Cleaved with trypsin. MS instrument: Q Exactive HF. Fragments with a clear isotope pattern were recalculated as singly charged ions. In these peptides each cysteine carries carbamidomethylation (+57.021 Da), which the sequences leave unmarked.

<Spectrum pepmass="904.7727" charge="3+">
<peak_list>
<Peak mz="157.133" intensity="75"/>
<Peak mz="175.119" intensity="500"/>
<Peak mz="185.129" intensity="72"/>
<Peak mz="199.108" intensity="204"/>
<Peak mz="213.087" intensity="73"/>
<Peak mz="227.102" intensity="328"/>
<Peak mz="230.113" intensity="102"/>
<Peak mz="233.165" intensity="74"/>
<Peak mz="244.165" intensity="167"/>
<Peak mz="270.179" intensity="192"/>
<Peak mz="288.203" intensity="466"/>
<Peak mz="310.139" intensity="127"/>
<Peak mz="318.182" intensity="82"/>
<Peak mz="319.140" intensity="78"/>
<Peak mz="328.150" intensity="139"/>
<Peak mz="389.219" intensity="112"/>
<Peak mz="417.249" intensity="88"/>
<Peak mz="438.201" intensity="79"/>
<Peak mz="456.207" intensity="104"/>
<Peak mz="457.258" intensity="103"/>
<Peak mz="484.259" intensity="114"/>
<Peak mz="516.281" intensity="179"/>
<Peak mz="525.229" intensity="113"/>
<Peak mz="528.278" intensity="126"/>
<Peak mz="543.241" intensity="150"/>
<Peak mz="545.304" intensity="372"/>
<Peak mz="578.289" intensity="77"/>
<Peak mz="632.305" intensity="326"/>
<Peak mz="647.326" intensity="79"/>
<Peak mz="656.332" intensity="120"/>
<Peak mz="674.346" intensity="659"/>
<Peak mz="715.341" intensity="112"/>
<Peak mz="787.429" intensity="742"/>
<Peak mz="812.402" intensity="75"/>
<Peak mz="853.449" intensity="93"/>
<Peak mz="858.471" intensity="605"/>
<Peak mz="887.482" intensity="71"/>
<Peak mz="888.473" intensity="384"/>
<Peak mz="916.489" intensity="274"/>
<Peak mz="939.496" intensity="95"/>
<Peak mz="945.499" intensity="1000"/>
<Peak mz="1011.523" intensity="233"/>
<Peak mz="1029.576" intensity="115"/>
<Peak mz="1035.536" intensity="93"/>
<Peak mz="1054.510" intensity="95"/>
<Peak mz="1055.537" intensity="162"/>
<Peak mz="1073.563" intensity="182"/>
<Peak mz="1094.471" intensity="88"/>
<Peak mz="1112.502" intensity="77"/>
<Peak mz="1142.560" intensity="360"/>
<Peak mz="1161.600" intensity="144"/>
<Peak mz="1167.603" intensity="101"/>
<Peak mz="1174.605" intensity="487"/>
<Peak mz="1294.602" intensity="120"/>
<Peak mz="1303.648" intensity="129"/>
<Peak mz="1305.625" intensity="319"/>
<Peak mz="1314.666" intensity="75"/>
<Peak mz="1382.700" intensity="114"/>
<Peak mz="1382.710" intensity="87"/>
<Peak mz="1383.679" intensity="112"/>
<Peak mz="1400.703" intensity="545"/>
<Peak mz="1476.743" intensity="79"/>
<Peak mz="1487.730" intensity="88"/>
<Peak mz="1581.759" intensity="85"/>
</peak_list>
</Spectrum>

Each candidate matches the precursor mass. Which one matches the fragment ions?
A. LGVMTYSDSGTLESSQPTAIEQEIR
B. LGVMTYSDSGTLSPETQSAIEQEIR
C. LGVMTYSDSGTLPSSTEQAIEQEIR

B fits best.

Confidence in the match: confident, 99%
Marked peaks: 157.133 -> AI-CO internal; 175.119 -> y1; 185.129 -> AI internal; 199.108 -> PE-CO internal; 227.102 -> PE internal; 230.113 -> TQ internal; 270.179 -> b3; 288.203 -> y2; 310.139 -> PET-H2O internal; 328.150 -> PET internal; 417.249 -> y3; 456.207 -> PETQ internal; 484.259 -> b5-H2O; 528.278 -> y4-NH3; 543.241 -> PETQS internal; 545.304 -> y4; 647.326 -> b6-H2O; 656.332 -> y5-H2O; 674.346 -> y5; 787.429 -> y6; 858.471 -> y7; 945.499 -> y8; 1055.537 -> y9-H2O; 1073.563 -> y9; 1094.471 -> b11-H2O; 1112.502 -> b11; 1174.605 -> y10; 1294.602 -> b13-H2O; 1303.648 -> y11; 1382.700 -> y12-H2O; 1383.679 -> y12-NH3; 1400.703 -> y12; 1487.730 -> y13